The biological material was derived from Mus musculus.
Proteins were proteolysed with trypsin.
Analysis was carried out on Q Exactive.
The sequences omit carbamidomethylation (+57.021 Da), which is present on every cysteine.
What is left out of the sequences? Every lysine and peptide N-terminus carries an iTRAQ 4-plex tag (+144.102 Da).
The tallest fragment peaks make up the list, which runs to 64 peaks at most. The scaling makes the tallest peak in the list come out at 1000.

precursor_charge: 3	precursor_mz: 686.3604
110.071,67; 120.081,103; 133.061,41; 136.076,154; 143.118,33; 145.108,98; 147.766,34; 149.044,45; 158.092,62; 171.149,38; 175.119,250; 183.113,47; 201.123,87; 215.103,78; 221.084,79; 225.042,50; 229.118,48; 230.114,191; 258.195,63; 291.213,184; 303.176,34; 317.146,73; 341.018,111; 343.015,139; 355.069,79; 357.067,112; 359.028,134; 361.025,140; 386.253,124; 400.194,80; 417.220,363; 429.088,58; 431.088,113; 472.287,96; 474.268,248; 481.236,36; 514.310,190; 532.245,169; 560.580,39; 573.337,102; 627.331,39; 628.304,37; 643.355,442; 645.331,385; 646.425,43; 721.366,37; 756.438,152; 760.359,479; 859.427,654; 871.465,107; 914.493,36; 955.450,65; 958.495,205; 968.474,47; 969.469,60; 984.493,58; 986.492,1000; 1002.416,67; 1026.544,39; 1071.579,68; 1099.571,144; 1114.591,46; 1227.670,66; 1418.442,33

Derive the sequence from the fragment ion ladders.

The precursor at m/z 686.3604 with charge 3+ has a neutral mass of 2056.059 Da.

y ladder, read from the C-terminal end, beginning with water plus a proton (19.018):
y1 175.119: +156.101 = R
y2 303.176: +128.057 = Q
y3 417.220: +114.044 = N
y4 532.245: +115.025 = D
y5 645.331: +113.086 = L/I
y6 760.359: +115.028 = D
y7 859.427: +99.068 = V
y8 958.495: +99.068 = V
y9 1071.579: +113.084 = L/I
The whole peptide (MH+) lies 985.49 above the last y ion, matching residues not identified by this step

b ladder as read from the N-terminus, with a proton (1.007) as the base:
b1 258.195: +257.188 = L/I with the terminal +144.10
b2 386.253: +128.058 = Q
b3 514.310: +128.057 = Q
b4 643.355: +129.045 = E
b5 756.438: +113.083 = L/I
b6 871.465: +115.027 = D
b7 986.492: +115.027 = D
b8 1099.571: +113.079 = L/I

We match the spectrum to LQQELDDLVVDLDNQR, calculated mass 2056.056 Da. The ladders do not distinguish L from I.

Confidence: 99%
Matched peaks: 145.108: intact tag | 158.092: y1-NH3 | 175.119: y1 | 201.123: LD-CO internal | 215.103: VD internal | 229.118: LD internal | 258.195: b1 | 303.176: y2 | 386.253: b2 | 400.194: y3-NH3 | 417.220: y3 | 514.310: b3 | 532.245: y4 | 628.304: y5-NH3 | 643.355: b4 | 645.331: y5 | 756.438: b5 | 760.359: y6 | 859.427: y7 | 871.465: b6 | 958.495: y8 | 968.474: b7-H2O | 969.469: b7-NH3 | 986.492: b7 | 1071.579: y9 | 1099.571: b8